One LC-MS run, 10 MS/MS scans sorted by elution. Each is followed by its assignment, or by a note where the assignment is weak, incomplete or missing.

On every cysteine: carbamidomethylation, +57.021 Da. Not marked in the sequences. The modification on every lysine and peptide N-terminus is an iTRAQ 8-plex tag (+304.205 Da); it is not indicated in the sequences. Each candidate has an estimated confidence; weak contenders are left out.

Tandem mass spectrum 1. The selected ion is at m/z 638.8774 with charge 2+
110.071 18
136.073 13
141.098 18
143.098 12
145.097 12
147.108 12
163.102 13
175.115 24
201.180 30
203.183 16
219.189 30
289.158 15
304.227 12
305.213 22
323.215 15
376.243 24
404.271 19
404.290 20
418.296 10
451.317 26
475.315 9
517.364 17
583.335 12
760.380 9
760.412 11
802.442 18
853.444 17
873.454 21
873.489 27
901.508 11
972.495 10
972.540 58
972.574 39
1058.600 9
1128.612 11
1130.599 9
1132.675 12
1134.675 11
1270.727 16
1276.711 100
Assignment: LGSVPDLGGR with an M+2 precursor
Reliability: possible, 60%
Fragment matches: 289.158 = y3, 305.213 = cleaved tag, 418.296 = b1, 475.315 = b2, 873.489 = b6

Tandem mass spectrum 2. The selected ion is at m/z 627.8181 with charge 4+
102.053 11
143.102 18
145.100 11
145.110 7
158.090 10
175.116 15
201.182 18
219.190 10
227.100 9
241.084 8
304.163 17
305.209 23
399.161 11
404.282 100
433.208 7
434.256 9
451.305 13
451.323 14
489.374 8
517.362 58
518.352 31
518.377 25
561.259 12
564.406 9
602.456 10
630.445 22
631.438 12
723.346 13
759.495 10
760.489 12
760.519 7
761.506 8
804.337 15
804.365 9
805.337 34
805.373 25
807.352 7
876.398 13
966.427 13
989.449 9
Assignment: ESSDAGDPSGLPN[Deamidated]GEPEIK
Reliability: likely, 70%
Not ruled out: ESSDAGDPSGLPNGEPEIK with an M+1 precursor (unlikely, 5%)
Either deamidation, or the instrument picked a heavier isotope.
Fragment matches, taking the likeliest candidate: 434.256 = b1, 451.323 = y1, 564.406 = y2, 723.346 = b4, 966.427 = b7

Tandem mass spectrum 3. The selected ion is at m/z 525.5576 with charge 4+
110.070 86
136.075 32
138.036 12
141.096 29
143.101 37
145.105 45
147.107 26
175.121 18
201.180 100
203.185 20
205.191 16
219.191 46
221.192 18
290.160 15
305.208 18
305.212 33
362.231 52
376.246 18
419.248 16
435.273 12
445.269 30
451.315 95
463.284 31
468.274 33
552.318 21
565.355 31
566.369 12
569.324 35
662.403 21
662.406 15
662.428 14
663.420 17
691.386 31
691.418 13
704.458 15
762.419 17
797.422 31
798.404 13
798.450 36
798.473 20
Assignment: GTLDAIGLHPDGPVK with an M+1 precursor
Reliability: likely, 80%
Fragment matches: 110.070 = immonium H, 305.212 = cleaved tag, 362.231 = b1, 445.269 = b2-H2O, 451.315 = y1, 463.284 = b2, 691.386 = b4, 704.458 = y4, 762.419 = b5

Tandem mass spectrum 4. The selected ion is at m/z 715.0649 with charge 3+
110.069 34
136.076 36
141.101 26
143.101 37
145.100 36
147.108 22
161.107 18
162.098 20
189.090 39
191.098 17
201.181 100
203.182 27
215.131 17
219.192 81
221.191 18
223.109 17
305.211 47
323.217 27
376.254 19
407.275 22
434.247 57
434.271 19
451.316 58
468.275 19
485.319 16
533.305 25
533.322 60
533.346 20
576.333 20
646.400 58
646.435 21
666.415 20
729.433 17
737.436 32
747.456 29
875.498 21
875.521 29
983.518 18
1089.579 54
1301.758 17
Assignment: EVITQITAN[Deamidated]MATNK
Reliability: probable, 85%
Mass error: -4.1 ppm
Explained intensity: 33%
Fragment matches: 305.211 = cleaved tag, 434.247 = b1, 451.316 = y1, 533.322 = b2, 646.400 = b3, 666.415 = y3, 729.433 = b4-H2O, 737.436 = y4, 747.456 = b4, 875.521 = b5, 983.518 = y6

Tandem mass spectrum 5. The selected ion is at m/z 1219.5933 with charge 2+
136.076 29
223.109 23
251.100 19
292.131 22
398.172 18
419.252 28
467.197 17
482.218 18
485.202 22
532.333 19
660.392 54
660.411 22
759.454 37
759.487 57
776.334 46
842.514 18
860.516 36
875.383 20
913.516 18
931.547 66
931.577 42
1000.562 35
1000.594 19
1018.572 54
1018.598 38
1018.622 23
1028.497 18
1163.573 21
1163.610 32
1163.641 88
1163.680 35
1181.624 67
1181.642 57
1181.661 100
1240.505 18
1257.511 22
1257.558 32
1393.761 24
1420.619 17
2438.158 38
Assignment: NLQVTASYPDGQSYQVSYN
Reliability: confident, 99%
Mass error: +0.7 ppm
Explained intensity: 50%
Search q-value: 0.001
Fragment matches: 136.076 = immonium Y, 251.100 = internal-SY, 419.252 = b1, 482.218 = y4, 532.333 = b2, 660.392 = b3, 759.454 = b4, 842.514 = b5-H2O, 860.516 = b5, 913.516 = b6-H2O, 931.547 = b6, 1000.562 = b7-H2O, 1018.572 = b7, 1163.641 = b8-H2O, 1181.642 = b8, 1240.505 = y11-NH3, 1257.558 = y11, 1420.619 = y12, 2438.158 = parent

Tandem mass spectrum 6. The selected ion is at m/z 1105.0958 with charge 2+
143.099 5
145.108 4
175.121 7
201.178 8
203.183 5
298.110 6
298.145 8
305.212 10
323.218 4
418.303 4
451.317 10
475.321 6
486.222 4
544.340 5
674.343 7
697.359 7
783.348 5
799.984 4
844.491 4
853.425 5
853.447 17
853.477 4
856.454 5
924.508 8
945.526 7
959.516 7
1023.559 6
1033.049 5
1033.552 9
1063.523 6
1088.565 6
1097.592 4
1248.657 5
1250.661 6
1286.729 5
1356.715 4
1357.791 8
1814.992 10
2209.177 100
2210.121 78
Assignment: PLSIEDVQVAPPQAGEVR
Reliability: likely, 75%
Fragment matches: 175.121 = y1, 305.212 = cleaved tag, 674.343 = y13-H2O++, 853.447 = y8, 924.508 = y9, 959.516 = b6, 1023.559 = y10, 1250.661 = y12

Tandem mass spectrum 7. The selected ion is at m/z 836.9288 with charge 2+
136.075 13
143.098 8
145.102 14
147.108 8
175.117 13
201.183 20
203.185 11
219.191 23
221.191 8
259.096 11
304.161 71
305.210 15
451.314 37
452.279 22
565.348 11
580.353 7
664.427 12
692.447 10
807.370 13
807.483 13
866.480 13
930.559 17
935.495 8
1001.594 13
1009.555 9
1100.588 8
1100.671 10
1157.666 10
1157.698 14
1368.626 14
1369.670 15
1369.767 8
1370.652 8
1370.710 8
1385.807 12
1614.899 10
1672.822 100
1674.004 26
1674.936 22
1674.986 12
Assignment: FLVSDSFPGN[Deamidated]ER
Reliability: confident, 99%
Mass error: +1.2 ppm
Explained intensity: 28%
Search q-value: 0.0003
Fragment matches: 175.117 = y1, 304.161 = y2, 305.210 = cleaved tag, 452.279 = b1, 664.427 = b3, 807.370 = y7, 866.480 = b5, 935.495 = b6-H2O, 1100.588 = b7, 1369.670 = b10

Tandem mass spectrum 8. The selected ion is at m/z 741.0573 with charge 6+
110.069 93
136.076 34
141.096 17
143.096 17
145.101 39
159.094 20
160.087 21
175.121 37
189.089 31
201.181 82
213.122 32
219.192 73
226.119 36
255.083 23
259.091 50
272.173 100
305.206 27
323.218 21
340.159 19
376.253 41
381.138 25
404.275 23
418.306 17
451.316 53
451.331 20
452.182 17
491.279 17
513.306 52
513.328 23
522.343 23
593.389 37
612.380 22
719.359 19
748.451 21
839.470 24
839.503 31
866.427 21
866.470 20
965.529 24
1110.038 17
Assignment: AHVQVVDSN[Deamidated]GNRVYDEELQEGHVLVVPQNFAVAAK
Reliability: possible, 40%
Not ruled out: AHVQVVDSNGN[Deamidated]RVYDEELQEGHVLVVPQNFAVAAK (unlikely, 5%); AHVQVVDSNGNRVYDEELQEGHVLVVPQN[Deamidated]FAVAAK (unlikely, 5%)
Fragment matches, taking the likeliest candidate: 110.069 = immonium H, 136.076 = immonium Y, 340.159 = internal-PQN, 376.253 = b1, 451.316 = y1, 513.306 = b2, 593.389 = y3, 612.380 = b3, 839.503 = b5, 866.470 = y21+++

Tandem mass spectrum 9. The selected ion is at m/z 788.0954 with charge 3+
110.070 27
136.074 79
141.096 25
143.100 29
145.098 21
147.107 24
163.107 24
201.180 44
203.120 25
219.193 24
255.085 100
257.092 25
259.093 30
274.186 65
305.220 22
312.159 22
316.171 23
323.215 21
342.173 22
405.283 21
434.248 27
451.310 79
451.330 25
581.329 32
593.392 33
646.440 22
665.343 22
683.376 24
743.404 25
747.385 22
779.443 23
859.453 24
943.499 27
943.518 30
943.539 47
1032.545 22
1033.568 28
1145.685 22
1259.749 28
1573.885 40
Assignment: EFPVTEDALLPVGTSLN[Deamidated]VR
Reliability: possible, 55%
Fragment matches: 274.186 = y2, 434.248 = b1, 581.329 = b2, 747.385 = y7, 943.518 = y9

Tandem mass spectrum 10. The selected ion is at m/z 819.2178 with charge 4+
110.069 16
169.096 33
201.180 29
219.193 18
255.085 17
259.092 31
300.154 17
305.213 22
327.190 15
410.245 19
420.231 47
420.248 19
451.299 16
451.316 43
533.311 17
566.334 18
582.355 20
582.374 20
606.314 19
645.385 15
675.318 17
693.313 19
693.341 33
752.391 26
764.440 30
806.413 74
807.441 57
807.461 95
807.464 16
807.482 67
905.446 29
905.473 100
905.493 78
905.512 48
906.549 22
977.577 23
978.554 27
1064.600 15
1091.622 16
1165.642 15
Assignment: N[Deamidated]ADSIVPAIQGVDALIILTSAVPQMK
Reliability: probable, 90%
Mass error: -2.9 ppm
Explained intensity: 37%
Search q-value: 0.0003
Fragment matches: 300.154 = internal-DAL, 305.213 = cleaved tag, 420.231 = b1, 451.316 = y1, 582.355 = y2, 606.314 = b3, 675.318 = b4-H2O, 693.341 = b4, 806.413 = b5, 807.464 = y4, 905.493 = b6, 906.549 = y5, 977.577 = y6, 1064.600 = y7, 1165.642 = y8

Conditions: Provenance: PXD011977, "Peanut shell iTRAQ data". The specimen is from Arachis hypogaea. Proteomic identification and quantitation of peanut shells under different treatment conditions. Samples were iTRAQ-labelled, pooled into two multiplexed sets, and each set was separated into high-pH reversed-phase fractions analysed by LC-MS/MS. Experimental condition: run type: fraction series; material: shell; extract: high-pH reversed-phase peptide fraction; itraq channels: mixed treatment conditions. The protease used was trypsin. Which instrument? TripleTOF 5600.